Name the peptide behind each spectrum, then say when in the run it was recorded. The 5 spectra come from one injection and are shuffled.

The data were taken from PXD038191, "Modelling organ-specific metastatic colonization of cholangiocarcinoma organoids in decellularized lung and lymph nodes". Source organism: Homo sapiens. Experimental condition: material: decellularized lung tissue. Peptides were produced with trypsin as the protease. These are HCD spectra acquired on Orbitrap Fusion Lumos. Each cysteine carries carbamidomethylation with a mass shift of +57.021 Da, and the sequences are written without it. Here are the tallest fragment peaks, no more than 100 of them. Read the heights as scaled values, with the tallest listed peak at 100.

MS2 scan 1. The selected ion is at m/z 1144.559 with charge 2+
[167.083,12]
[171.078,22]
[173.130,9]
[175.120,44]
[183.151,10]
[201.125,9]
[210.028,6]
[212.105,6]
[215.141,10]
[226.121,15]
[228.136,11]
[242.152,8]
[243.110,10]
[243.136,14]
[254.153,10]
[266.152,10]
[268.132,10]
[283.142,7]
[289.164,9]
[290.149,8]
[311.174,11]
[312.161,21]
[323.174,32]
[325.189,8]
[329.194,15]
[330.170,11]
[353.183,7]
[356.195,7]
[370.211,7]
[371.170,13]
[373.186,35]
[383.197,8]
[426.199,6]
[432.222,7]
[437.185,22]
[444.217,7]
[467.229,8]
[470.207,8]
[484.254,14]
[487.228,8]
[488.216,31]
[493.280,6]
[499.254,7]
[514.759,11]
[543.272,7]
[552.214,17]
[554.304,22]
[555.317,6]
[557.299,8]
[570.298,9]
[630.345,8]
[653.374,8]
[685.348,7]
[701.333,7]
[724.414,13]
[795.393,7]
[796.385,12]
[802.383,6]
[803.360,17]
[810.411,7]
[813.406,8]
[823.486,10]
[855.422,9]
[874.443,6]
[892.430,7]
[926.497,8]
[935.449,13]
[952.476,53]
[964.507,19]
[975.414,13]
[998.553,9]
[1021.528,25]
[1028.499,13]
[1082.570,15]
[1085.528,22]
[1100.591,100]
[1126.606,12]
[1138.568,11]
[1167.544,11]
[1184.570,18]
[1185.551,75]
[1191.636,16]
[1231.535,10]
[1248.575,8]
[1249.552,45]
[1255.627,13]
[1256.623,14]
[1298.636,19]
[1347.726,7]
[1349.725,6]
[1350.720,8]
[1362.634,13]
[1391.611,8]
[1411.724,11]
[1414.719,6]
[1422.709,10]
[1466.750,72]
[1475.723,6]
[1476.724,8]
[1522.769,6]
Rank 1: IESINQQLLPLGN(deam)ISDN(deam)M(ox)DR 85% / something else 15%
Peak identities: [(1185.551, "y11-CH4SO"), (1249.552, "y11"), (175.120, "y1"), (373.186, "y3-CH4SO"), (488.216, "y4-CH4SO"), (437.185, "y3"), (312.161, "b3-H2O"), (1298.636, "y12-CH4SO"), (552.214, "y4"), (803.360, "y7-CH4SO"), (243.136, "b2"), (1362.634, "y12"), (975.414, "y9-CH4SO"), (796.385, "b7-NH3"), (330.170, "b3"), (1411.724, "y13-CH4SO"), (1231.535, "y11-H2O"), (215.141, "a2"), (813.406, "b7"), (1476.724, "y13 isotope"), (557.299, "b5"), (290.149, "y2"), (926.497, "b8"), (685.348, "b6"), (795.393, "b7-H2O"), (1475.723, "y13"), (802.383, "y14++")]
RT: 97.3 min

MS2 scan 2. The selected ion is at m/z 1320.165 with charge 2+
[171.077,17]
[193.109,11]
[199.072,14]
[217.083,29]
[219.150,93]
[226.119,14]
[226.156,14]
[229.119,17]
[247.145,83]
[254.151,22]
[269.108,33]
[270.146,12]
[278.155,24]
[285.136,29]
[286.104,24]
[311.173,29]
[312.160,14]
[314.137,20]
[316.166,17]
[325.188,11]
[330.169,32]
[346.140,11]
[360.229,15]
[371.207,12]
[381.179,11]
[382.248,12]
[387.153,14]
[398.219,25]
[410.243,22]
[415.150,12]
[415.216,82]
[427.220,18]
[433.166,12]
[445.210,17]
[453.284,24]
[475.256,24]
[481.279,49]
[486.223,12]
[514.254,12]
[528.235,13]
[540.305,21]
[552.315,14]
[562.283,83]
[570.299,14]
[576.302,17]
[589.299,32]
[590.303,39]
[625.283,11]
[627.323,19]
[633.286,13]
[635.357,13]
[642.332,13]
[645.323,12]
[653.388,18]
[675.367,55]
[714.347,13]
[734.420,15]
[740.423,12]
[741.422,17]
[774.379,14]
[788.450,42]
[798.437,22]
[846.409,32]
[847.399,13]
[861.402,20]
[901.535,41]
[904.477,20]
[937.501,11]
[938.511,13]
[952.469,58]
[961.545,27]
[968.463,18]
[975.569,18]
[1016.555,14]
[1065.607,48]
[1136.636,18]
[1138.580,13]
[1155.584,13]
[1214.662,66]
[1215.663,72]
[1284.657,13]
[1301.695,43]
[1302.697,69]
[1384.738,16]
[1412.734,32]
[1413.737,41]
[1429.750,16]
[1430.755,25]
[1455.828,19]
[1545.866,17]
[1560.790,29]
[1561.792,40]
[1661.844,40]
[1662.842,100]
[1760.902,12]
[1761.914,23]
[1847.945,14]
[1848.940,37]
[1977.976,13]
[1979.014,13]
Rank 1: FVLDTSESVTMQSPTDILLFHMK 99%
Peak identities: [(219.150, "a2"), (247.145, "b2"), (562.283, "y4"), (415.216, "y3"), (1215.663, "y10 isotope"), (1214.662, "y10"), (675.367, "y5"), (1301.695, "y11"), (788.450, "y6"), (901.535, "y7"), (1413.737, "y12-NH3 isotope"), (1561.792, "y13 isotope"), (1661.844, "y14"), (1412.734, "y12-NH3"), (330.169, "int. LDT"), (1560.790, "y13"), (398.219, "int. LFH"), (1430.755, "y12 isotope"), (278.155, "y2"), (475.256, "b4"), (1761.914, "y15 isotope"), (540.305, "int. PTDIL"), (861.402, "b8-H2O"), (314.137, "int. PTD"), (427.220, "int. PTDI"), (653.388, "int. PTDILL"), (576.302, "b5"), (1429.750, "y12"), (360.229, "b3"), (1847.945, "y16"), (1016.555, "y8"), (1284.657, "y11-NH3"), (645.323, "b6-H2O"), (1760.902, "y15")]
RT: 110.2 min

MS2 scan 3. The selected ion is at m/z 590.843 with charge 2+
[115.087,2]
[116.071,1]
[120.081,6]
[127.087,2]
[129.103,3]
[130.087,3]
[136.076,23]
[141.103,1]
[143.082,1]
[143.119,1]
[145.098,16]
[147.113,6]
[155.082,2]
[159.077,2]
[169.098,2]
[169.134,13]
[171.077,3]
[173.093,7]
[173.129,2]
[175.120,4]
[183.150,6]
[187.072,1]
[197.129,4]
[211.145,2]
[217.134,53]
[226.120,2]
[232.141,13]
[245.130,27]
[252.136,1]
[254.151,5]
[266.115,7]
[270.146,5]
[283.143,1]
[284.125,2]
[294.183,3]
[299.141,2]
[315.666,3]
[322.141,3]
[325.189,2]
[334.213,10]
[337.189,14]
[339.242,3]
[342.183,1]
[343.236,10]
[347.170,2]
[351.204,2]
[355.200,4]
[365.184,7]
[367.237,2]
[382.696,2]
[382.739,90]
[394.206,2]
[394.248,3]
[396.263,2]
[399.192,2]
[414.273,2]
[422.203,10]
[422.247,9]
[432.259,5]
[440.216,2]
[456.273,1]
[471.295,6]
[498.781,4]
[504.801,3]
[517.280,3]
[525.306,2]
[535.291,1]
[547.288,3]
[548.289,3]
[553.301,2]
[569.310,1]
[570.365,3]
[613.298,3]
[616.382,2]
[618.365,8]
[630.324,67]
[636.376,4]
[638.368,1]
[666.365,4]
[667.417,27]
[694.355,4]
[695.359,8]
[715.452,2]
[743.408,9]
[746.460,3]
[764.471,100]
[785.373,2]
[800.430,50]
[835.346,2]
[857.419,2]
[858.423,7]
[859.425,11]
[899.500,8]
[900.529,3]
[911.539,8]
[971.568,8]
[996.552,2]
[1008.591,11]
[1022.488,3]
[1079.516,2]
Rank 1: TAPFPPVGAPVK 99%
Peak identities: [(764.471, "y8"), (382.739, "y8++"), (667.417, "y7"), (145.098, "a2"), (1008.591, "y10"), (334.213, "y7++"), (343.236, "y3"), (911.539, "y9"), (173.093, "b2"), (471.295, "y5"), (147.113, "y1"), (120.081, "imm F"), (254.151, "int. PVG"), (270.146, "b3"), (129.103, "y1-H2O"), (130.087, "y1-NH3"), (504.801, "y10++"), (570.365, "y6"), (294.183, "int. PPV"), (325.189, "int. PVGA"), (155.082, "b2-H2O"), (351.204, "int. PPVG"), (396.263, "y4-H2O"), (414.273, "y4"), (226.120, "int. GAP"), (252.136, "b3-H2O"), (342.183, "int. PFP"), (456.273, "y9++")]
RT: 65.0 min

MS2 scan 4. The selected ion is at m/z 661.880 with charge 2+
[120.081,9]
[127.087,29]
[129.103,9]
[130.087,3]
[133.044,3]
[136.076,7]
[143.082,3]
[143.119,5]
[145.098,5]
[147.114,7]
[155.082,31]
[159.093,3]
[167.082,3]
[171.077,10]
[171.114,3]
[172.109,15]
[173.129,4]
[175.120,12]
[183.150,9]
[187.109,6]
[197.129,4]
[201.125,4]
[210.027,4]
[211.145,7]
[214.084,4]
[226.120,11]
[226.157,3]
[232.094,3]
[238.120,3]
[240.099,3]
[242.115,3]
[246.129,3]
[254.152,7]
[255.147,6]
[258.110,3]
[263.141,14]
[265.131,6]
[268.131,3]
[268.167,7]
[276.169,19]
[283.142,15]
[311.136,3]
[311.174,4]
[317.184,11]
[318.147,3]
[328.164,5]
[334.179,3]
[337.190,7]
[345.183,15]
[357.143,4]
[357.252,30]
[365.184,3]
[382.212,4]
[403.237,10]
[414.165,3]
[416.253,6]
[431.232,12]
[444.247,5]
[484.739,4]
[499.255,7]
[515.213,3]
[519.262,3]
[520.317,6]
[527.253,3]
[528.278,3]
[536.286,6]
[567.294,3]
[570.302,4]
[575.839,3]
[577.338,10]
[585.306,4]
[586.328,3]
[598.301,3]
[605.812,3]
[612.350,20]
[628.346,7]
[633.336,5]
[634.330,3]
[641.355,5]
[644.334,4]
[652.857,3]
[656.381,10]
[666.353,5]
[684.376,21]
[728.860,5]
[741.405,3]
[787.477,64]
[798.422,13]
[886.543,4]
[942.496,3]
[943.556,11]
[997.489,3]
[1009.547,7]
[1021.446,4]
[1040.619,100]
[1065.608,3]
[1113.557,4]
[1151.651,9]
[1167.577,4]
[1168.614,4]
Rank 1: GPQPGVPLGYPIK 99%
Peak identities: [(1040.619, "y10"), (787.477, "y7"), (155.082, "b2"), (357.252, "y3"), (127.087, "a2"), (283.142, "b3"), (431.232, "int. PLGY"), (226.120, "int. PQ"), (577.338, "y5"), (1151.651, "y11-NH3"), (129.103, "y1-H2O"), (183.150, "int. PL-CO"), (147.114, "y1"), (254.152, "int. PGV"), (136.076, "imm Y"), (268.167, "int. PLG"), (211.145, "int. PL"), (536.286, "b6"), (265.131, "b3-H2O"), (255.147, "a3"), (520.317, "y4"), (143.119, "int. LG-CO"), (633.336, "b7"), (886.543, "y8"), (197.129, "int. VP"), (382.212, "int. QPGV"), (171.114, "int. LG"), (334.179, "int. LGY"), (130.087, "y1-NH3"), (318.147, "int. GYP"), (519.262, "b6-NH3")]
RT: 69.2 min

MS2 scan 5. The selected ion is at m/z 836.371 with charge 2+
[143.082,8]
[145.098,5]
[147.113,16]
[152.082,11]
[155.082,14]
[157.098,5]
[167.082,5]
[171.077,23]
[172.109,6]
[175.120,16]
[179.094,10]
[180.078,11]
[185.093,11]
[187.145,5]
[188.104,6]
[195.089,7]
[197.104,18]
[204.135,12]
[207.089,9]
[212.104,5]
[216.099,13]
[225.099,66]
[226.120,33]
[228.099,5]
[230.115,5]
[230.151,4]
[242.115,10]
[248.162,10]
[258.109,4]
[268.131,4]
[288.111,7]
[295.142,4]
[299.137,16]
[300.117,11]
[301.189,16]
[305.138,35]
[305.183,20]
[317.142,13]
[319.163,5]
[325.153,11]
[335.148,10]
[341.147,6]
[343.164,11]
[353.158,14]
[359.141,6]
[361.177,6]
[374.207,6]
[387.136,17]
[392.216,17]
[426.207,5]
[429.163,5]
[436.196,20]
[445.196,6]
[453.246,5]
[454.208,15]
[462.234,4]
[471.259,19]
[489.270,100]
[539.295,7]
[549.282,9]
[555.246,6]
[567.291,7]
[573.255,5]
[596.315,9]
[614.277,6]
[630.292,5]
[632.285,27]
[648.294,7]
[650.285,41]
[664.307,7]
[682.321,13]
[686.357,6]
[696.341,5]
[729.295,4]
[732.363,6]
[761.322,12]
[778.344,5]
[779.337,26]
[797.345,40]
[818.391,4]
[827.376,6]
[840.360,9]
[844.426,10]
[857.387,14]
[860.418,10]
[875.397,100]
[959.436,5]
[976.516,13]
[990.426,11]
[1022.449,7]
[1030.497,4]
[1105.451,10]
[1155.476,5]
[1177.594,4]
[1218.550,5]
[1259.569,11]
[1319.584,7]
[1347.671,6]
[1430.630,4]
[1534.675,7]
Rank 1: HSQTIDDPQ(deam)CPSGTK 99%
Peak identities: [(489.270, "y5"), (875.397, "y8"), (225.099, "b2"), (797.345, "b7"), (779.337, "b7-H2O"), (436.196, "b4-H2O"), (305.183, "y3"), (471.259, "y5-H2O"), (197.104, "a2"), (392.216, "y4"), (387.136, "int. PQ(deam)C"), (147.113, "y1"), (454.208, "b4"), (857.387, "y8-H2O"), (353.158, "b3"), (216.099, "int. SQ"), (682.321, "b6"), (761.322, "y7-NH3"), (990.426, "y9"), (185.093, "int. PS"), (343.164, "int. PSGT"), (1105.451, "y10"), (335.148, "b3-H2O"), (242.115, "int. PSG"), (248.162, "y2"), (549.282, "b5-H2O"), (207.089, "b2-H2O"), (539.295, "a5"), (1319.584, "y12"), (664.307, "b6-H2O"), (1534.675, "y14"), (567.291, "b5"), (445.196, "int. TIDD"), (374.207, "y4-H2O"), (188.104, "int. SQ-CO"), (230.115, "int. QT"), (167.082, "int. PS-H2O"), (778.344, "y7"), (212.104, "int. QT-H2O"), (157.098, "int. PS-CO"), (1430.630, "y13-NH3"), (230.151, "y2-H2O")]
RT: 31.8 min